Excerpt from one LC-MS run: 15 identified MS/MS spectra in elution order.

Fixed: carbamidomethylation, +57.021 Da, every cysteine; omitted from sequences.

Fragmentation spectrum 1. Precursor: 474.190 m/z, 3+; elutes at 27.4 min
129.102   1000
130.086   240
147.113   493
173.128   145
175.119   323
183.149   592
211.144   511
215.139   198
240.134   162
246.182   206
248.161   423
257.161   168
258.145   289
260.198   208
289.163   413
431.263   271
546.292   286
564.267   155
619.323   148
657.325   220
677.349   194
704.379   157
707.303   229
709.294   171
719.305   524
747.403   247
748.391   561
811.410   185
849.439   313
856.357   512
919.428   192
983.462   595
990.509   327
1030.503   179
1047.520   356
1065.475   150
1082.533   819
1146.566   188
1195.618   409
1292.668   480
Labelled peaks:
- 175.119: y1 +R
- 289.163: y2 +N
- 719.305: y6
- 856.357: y7 +H
Peptide: GAEFCHGEEDNR (0.90)
Intensity explained: 13% | Cleavages seen: 4 of 11 | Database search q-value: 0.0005 | Measured neutral mass: 1419.548 Da

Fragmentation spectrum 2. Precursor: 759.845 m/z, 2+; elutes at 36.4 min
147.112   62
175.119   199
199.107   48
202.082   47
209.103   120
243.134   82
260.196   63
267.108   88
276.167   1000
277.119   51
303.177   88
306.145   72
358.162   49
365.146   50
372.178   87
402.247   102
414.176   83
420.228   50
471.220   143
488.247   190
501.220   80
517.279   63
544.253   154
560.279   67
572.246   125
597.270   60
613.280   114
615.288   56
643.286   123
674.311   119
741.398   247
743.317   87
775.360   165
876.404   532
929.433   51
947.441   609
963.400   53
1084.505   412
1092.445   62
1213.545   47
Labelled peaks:
- 175.119: y1 +R
- 276.167: y2 +T
- 488.247: y4 +PD
- 674.311: y6 +GE
- 775.360: y7 +T
- 876.404: y8 +T
- 947.441: y9 +A
- 1084.505: y10 +H
- 1213.545: y11 +E
- 306.145: b3 +SAF
- 572.246: b5 +EH
- 643.286: b6 +A
- 471.220: y4-NH3
- 929.433: y9-H2O
- 544.253: a5
- 615.288: a6
- 209.103: HA internal
- 267.108: EH internal
- 277.119: FE internal
- 414.176: FEH internal
Peptide: SAFEHATTGEPDTR (0.99)
Intensity explained: 74% | Cleavages seen: 9 of 13 | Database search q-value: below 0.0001 | Source protein: Uncharacterized protein (g.7093, A0A1B6FEJ7) | Measured neutral mass: 1517.675 Da

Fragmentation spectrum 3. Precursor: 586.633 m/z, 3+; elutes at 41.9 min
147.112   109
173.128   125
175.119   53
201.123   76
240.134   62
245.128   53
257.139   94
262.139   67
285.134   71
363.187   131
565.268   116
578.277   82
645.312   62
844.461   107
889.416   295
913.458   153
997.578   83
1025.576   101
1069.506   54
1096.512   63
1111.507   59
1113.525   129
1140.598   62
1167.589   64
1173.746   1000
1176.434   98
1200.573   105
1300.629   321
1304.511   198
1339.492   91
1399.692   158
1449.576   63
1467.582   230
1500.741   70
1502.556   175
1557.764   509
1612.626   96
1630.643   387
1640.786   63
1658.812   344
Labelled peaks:
- 147.112: y1 +K
- 262.139: y2 +D
- 363.187: y3 +T
- 913.458: y8
- 1140.598: y10 +AR
- 1300.629: y11 +C
- 1399.692: y12 +V
- 1500.741: y13 +T
- 1557.764: y14 +G
- 1658.812: y15 +T
- 201.123: b2 +VT
- 240.134: b3-H2O
- 173.128: a2
Peptide: VTGTVCARPPEQVTDK (0.99)
Intensity explained: 35% | Cleavages seen: 10 of 15 | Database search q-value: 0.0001 | Source protein: Aminoacyl-transfer RNA synthetases class-II family profile domain-containing protein (g.19990, A0A1B6GND1) | Measured neutral mass: 1756.877 Da

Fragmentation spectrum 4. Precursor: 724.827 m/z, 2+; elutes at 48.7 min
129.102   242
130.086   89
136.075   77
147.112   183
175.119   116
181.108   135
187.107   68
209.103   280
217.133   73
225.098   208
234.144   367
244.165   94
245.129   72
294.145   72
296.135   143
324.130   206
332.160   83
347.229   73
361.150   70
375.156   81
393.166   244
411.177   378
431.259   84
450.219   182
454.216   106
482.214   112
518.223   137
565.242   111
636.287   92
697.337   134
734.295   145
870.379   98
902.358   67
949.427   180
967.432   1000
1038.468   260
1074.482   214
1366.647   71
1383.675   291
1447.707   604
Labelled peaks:
- 147.112: y1 +K
- 234.144: y2 +S
- 450.219: y4 +TD
- 565.242: y5 +D
- 636.287: y6 +A
- 870.379: y8 +FS
- 967.432: y9 +P
- 1038.468: y10 +A
- 411.177: b3 +WSH
- 482.214: b4 +A
- 129.102: y1-H2O
- 130.086: y1-NH3
- 949.427: y9-H2O
- 393.166: b3-H2O
- 454.216: a4
- 181.108: HA-CO internal
- 209.103: HA internal
- 217.133: PF-CO internal
- 225.098: SH internal
- 245.129: PF internal
- 296.135: SHA internal
- 332.160: PFS internal
- 518.223: PFSAD internal
Peptide: WSHAPFSADTDSK (0.99)
Intensity explained: 66% | Cleavages seen: 8 of 12 | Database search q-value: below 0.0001 | Source protein: N-acyl-aliphatic-L-amino acid amidohydrolase (g.42648, A0A1B6FCZ8) | Measured neutral mass: 1447.639 Da

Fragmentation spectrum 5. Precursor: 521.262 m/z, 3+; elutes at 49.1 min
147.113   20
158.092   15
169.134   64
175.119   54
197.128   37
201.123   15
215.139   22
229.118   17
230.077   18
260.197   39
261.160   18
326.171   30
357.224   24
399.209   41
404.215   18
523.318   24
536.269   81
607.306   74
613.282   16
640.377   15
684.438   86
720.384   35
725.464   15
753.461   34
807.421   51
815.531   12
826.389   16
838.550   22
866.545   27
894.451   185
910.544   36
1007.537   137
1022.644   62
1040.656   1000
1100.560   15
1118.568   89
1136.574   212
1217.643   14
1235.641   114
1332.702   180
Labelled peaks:
- 175.119: y1 +R
- 399.209: y3 +SH
- 536.269: y4 +H
- 607.306: y5 +A
- 720.384: y6 +L
- 807.421: y7 +S
- 404.215: y7++
- 894.451: y8 +S
- 1007.537: y9 +L
- 1136.574: y10 +E
- 1235.641: y11 +V
- 1332.702: y12 +P
- 230.077: b3 +GGD
- 158.092: y1-NH3
- 1118.568: y10-H2O
- 1217.643: y11-H2O
- 169.134: PV-CO internal
- 197.128: PV internal
- 229.118: VE internal
- 326.171: PVE internal
Peptide: GGDPVELSSLAHSHR (0.99)
Intensity explained: 49% | Cleavages seen: 11 of 14 | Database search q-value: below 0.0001 | Measured neutral mass: 1560.764 Da
Another precursor seems to contribute: ISRPVSILR/2 at m/z 520.83, with b2 201.123, b3 357.224, b6 640.377, y6 684.438, b7 753.461, b8 866.545

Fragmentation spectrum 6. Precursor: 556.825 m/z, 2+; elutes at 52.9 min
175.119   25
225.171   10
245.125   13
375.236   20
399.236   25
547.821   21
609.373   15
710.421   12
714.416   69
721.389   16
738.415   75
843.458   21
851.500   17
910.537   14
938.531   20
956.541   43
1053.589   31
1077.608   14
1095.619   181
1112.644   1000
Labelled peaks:
- 175.119: y1 +R
- 375.236: y3 +IS
- 714.416: y6 +PLE
- 843.458: y7 +E
- 956.541: y8 +L
- 399.236: b3 +RLE
- 609.373: b5 +PL
- 738.415: b6 +E
- 851.500: b7 +I
- 938.531: b8 +S
- 245.125: y2-NH3
- 721.389: b6-NH3
- 710.421: a6
- 910.537: a8
- 547.821: precursor-H2O++
- 1112.644: precursor
Peptide: RLEPLEISR (0.99)
Intensity explained: 86% | Cleavages seen: 7 of 8 | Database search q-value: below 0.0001 | Source protein: Uncharacterized protein (g.25620, A0A1B6G1U0) | Measured neutral mass: 1111.635 Da

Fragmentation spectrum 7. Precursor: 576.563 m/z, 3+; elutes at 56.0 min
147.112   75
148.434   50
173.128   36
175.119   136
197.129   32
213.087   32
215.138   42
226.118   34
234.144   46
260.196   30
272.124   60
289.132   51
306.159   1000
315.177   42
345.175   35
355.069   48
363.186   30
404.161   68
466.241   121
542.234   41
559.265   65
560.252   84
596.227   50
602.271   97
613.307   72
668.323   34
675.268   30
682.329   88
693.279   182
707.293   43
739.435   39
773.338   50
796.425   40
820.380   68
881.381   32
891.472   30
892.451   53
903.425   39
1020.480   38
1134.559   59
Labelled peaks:
- 175.119: y1 +R
- 596.227: y4 +TCC
- 693.279: y5 +P
- 466.241: b4
- 613.307: b5 +F
- 773.338: b6 +C
- 675.268: y5-H2O
Peptide: RPPDFCM[Oxidation]DPTCCR (0.99)
Intensity explained: 20% | Cleavages seen: 6 of 12 | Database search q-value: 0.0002 | Measured neutral mass: 1726.667 Da

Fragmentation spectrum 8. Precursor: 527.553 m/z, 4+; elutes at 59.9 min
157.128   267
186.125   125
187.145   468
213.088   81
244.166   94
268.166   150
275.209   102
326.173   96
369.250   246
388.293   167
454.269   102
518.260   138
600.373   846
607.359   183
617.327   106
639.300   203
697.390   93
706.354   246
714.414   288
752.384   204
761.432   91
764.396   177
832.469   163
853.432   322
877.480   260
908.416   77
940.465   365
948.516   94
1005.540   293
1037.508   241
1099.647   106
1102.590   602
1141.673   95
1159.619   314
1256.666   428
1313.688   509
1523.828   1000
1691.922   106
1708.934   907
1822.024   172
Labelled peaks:
- 275.209: y2 +KK
- 388.293: y3 +L
- 600.373: y5 +PD
- 714.414: y6 +N
- 877.480: y7 +Y
- 948.516: y8 +A
- 1005.540: y9 +G
- 1102.590: y10 +P
- 1159.619: y11 +G
- 1256.666: y12 +P
- 1313.688: y13 +G
- 1523.828: y15 +PL
- 1708.934: y17 +GK
- 1822.024: y18 +I
- 1691.922: y17-NH3
- 268.166: b3-H2O
- 1141.673: b13-H2O
- 186.125: GK internal
- 213.088: PD internal
- 326.173: PDL internal
- 454.269: PDLK internal
Peptide: LATIGKPLGPGPGAYNPDLKK (0.99)
Intensity explained: 64% | Cleavages seen: 14 of 20 | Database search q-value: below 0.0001 | Source protein: Uncharacterized protein (g.15500, A0A1B6F098) | Measured neutral mass: 2106.183 Da

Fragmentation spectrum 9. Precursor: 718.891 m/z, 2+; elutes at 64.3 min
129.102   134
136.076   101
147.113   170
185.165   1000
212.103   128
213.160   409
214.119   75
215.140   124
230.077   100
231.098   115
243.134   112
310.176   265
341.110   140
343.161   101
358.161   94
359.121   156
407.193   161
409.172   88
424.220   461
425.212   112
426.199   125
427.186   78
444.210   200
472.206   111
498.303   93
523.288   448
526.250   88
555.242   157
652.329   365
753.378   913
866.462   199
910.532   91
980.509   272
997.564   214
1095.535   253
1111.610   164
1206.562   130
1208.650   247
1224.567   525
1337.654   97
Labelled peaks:
- 147.113: y1 +K
- 498.303: y4 +HTL
- 910.532: y8
- 997.564: y9 +S
- 1111.610: y10 +N
- 1208.650: y11 +P
- 129.102: y1-H2O
Peptide: IDPNSGELLHTLK (0.90)
Intensity explained: 13% | Cleavages seen: 6 of 12 | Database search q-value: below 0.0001 | Measured neutral mass: 1435.767 Da
Another precursor seems to contribute: VLEDNITEVNYK/2 at m/z 718.87, with b2 213.160, y2 310.176, y3 424.220, y4 523.288, y5 652.329, y6 753.378, y7 866.462, y8 980.509, y9 1095.535, y10 1224.567, y11 1337.654

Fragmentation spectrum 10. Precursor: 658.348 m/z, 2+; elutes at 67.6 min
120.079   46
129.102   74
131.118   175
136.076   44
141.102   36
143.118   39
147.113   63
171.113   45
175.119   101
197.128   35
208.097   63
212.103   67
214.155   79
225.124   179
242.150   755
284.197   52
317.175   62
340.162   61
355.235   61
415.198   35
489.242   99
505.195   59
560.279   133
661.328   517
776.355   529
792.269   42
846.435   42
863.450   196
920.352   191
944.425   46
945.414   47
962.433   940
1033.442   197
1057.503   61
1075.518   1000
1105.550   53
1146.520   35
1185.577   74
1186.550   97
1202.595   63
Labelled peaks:
- 147.113: y1 +K
- 863.450: y7
- 1105.550: y9 +NQ
- 1202.595: y10 +P
- 129.102: y1-H2O
- 846.435: y7-NH3
- 1185.577: y10-NH3
- 136.076: imm(Y)
Peptide: LPNQPYEDVLK (0.90)
Intensity explained: 9% | Cleavages seen: 4 of 10 | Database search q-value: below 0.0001 | Measured neutral mass: 1314.681 Da
Another precursor seems to contribute: LQIWDTAGQER/2 at m/z 658.83, with y1 175.119, b2 242.150, b3 355.235, y4 489.242, y5 560.279, y6 661.328, y7 776.355, y8 962.433, y9 1075.518

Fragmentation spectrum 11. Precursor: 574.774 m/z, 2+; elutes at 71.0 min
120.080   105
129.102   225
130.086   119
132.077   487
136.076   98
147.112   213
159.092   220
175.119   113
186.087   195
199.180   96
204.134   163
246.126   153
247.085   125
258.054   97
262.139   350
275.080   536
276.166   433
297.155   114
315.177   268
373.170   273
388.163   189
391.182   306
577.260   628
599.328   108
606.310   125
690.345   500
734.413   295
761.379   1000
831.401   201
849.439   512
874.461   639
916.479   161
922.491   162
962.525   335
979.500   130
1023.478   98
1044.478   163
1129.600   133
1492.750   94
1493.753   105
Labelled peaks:
- 147.112: y1 +K
- 262.139: y2 +D
- 391.182: y3 +E
- 577.260: y4 +W
- 690.345: y5 +L
- 761.379: y6 +A
- 874.461: y7 +L
- 275.080: b2 +NC
- 388.163: b3 +L
- 129.102: y1-H2O
- 130.086: y1-NH3
- 373.170: y3-H2O
- 258.054: b2-NH3
- 247.085: a2
- 159.092: imm(W)
Peptide: NCLALWEDK (0.99)
Intensity explained: 53% | Cleavages seen: 7 of 8 | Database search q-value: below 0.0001 | Source protein: C-type lectin domain-containing protein (g.38424, A0A1B6GDZ9) | Measured neutral mass: 1147.533 Da

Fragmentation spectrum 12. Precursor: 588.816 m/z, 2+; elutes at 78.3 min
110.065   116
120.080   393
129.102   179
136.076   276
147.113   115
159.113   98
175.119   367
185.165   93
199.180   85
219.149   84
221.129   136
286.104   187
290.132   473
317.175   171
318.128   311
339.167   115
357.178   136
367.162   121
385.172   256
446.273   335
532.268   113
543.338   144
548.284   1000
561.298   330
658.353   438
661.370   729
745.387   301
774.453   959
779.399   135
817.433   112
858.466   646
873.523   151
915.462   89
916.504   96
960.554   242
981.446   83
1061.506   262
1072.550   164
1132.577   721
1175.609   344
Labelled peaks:
- 175.119: y1 +R
- 548.284: y4 +PFE
- 661.370: y5 +I
- 774.453: y6 +I
- 873.523: y7 +V
- 960.554: y8 +S
- 286.104: b3-H2O
- 385.172: b4-H2O
- 120.080: imm(F)
Peptide: ESSVIIPFER (0.99)
Intensity explained: 39% | Cleavages seen: 6 of 9 | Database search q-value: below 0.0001 | Source protein: Tyrosinase copper-binding domain-containing protein (g.24547, A0A1B6ERM2) | Measured neutral mass: 1175.617 Da

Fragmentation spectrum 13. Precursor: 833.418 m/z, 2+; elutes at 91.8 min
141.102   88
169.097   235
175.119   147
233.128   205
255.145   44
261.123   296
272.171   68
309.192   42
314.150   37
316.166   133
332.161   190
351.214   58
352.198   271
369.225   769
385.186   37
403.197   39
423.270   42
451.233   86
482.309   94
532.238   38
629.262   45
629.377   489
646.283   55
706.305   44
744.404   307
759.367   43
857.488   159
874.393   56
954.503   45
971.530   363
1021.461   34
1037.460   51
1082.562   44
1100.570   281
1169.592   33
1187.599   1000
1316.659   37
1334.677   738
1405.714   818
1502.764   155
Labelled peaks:
- 175.119: y1 +R
- 272.171: y2 +P
- 369.225: y3 +P
- 482.309: y4 +I
- 629.377: y5 +F
- 744.404: y6 +D
- 857.488: y7 +I
- 971.530: y8 +N
- 1100.570: y9 +E
- 1187.599: y10 +S
- 1334.677: y11 +F
- 1405.714: y12 +A
- 1502.764: y13 +P
- 261.123: b2 +YP
- 332.161: b3 +A
- 1037.460: b9
- 255.145: y2-NH3
- 351.214: y3-H2O
- 352.198: y3-NH3
- 954.503: y8-NH3
- 1082.562: y9-H2O
- 1169.592: y10-H2O
- 1316.659: y11-H2O
- 314.150: b3-H2O
- 233.128: a2
- 141.102: PA-CO internal
- 169.097: PA internal
- 316.166: PAF internal
- 403.197: PAFS internal
- 532.238: PAFSE internal
- 646.283: PAFSEN internal
Peptide: YPAFSENIDFIPPR (0.99)
Intensity explained: 94% | Cleavages seen: 13 of 13 | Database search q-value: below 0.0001 | Source protein: Uncharacterized protein (g.10004, A0A1B6F503) | Measured neutral mass: 1664.821 Da

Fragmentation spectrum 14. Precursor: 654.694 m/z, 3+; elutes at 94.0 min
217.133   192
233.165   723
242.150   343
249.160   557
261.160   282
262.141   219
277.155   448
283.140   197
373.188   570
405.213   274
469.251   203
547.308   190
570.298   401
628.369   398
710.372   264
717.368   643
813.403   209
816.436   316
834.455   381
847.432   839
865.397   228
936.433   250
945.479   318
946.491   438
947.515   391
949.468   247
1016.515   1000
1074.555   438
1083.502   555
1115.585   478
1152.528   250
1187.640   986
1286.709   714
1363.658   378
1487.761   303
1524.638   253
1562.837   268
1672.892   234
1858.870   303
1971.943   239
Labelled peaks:
- 262.141: y2 +DK
- 547.308: y5 +ATI
- 710.372: y6 +Y
- 847.432: y7 +H
- 946.491: y8 +V
- 1074.555: y9 +Q
- 1187.640: y10 +L
- 1286.709: y11 +V
- 1672.892: y14-H2O
- 405.213: IQY internal
Peptide: SAIQYLVLQVHYATIDK (0.99)
Intensity explained: 29% | Cleavages seen: 8 of 16 | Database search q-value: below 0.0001 | Source protein: peptidylglycine monooxygenase (g.10689, A0A1B6EU46) | Measured neutral mass: 1961.060 Da

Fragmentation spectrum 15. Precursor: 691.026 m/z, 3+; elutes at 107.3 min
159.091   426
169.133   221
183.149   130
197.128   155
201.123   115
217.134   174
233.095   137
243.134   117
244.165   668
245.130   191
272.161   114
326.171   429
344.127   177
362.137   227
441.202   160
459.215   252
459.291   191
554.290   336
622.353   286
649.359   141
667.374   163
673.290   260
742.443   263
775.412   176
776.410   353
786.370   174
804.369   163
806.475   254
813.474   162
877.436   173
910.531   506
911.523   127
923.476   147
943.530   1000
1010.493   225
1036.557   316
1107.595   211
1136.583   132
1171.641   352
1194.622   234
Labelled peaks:
- 244.165: y2 +PK
- 742.443: y7
- 813.474: y8 +A
- 910.531: y9 +P
- 233.095: b2 +MT
- 362.137: b3 +E
- 804.369: b7
- 1136.583: y11-H2O
- 344.127: b3-H2O
- 673.290: b6-H2O
- 786.370: b7-H2O
- 554.290: PATGNL internal
Peptide: MTEIESLLEDPATGNLIPK (0.90)
Intensity explained: 32% | Cleavages seen: 7 of 18 | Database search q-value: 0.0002 | Source protein: V-type proton ATPase subunit a (g.13599, A0A1B6GIJ6) | Measured neutral mass: 2070.056 Da

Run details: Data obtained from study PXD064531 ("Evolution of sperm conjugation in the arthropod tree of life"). Conditions of this sample: organism: Cuerna striata; material: spermatostyles (pooled from several males); extract: SDS-PAGE gel slice, in-gel tryptic digest; fraction: gel slice 3. The protease used was trypsin. Instrument used: Orbitrap Fusion Lumos.